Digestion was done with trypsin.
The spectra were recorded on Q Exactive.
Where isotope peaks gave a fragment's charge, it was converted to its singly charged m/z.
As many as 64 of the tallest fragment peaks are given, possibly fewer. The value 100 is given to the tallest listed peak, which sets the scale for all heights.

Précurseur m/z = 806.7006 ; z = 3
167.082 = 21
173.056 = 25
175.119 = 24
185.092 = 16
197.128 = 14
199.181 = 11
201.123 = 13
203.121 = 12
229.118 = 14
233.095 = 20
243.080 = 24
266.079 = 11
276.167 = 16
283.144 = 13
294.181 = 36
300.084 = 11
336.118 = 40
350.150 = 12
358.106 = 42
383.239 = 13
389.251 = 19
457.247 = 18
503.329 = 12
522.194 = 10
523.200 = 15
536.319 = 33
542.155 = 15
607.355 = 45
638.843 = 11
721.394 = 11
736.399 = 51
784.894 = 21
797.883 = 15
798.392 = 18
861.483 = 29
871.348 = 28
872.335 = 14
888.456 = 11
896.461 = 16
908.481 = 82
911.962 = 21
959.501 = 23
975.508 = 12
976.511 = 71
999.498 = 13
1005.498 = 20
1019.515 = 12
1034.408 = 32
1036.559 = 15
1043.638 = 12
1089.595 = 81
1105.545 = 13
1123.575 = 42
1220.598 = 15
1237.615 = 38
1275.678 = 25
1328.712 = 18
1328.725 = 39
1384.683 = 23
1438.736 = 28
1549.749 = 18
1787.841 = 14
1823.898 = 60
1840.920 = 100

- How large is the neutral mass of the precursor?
  The calculation (m/z − 1.00728) × 3 returns 2417.080 Da.

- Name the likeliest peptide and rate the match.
  1. EMDSDPPVYFNSQTAEAFLTR (very high)

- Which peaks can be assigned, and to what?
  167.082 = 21 n/a
173.056 = 25 n/a
175.119 = 24 y1
185.092 = 16 n/a
197.128 = 14 internal PV
199.181 = 11 n/a
201.123 = 13 n/a
203.121 = 12 n/a
229.118 = 14 n/a
233.095 = 20 a2
243.080 = 24 b2-H2O
266.079 = 11 n/a
276.167 = 16 y2
283.144 = 13 n/a
294.181 = 36 internal PPV
300.084 = 11 n/a
336.118 = 40 n/a
350.150 = 12 n/a
358.106 = 42 b3-H2O
383.239 = 13 n/a
389.251 = 19 y3
457.247 = 18 internal PPVY
503.329 = 12 n/a
522.194 = 10 n/a
523.200 = 15 n/a
536.319 = 33 y4
542.155 = 15 n/a
607.355 = 45 y5
638.843 = 11 n/a
721.394 = 11 n/a
736.399 = 51 y6
784.894 = 21 n/a
797.883 = 15 n/a
798.392 = 18 n/a
861.483 = 29 n/a
871.348 = 28 b8
872.335 = 14 n/a
888.456 = 11 n/a
896.461 = 16 n/a
908.481 = 82 y8
911.962 = 21 y16-H2O^2+
959.501 = 23 n/a
975.508 = 12 n/a
976.511 = 71 n/a
999.498 = 13 n/a
1005.498 = 20 n/a
1019.515 = 12 y9-NH3
1034.408 = 32 b9
1036.559 = 15 n/a
1043.638 = 12 n/a
1089.595 = 81 n/a
1105.545 = 13 n/a
1123.575 = 42 y10
1220.598 = 15 y11-NH3
1237.615 = 38 y11
1275.678 = 25 n/a
1328.712 = 18 n/a
1328.725 = 39 n/a
1384.683 = 23 y12
1438.736 = 28 n/a
1549.749 = 18 n/a
1787.841 = 14 n/a
1823.898 = 60 y16-NH3
1840.920 = 100 y16

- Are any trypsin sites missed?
  None present.

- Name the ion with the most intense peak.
  The annotation at m/z 1840.920 is y16, which stands for the last 16 residues (PPVYFNSQTAEAFLTR), charge 1+.

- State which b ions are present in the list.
  b8 and b9.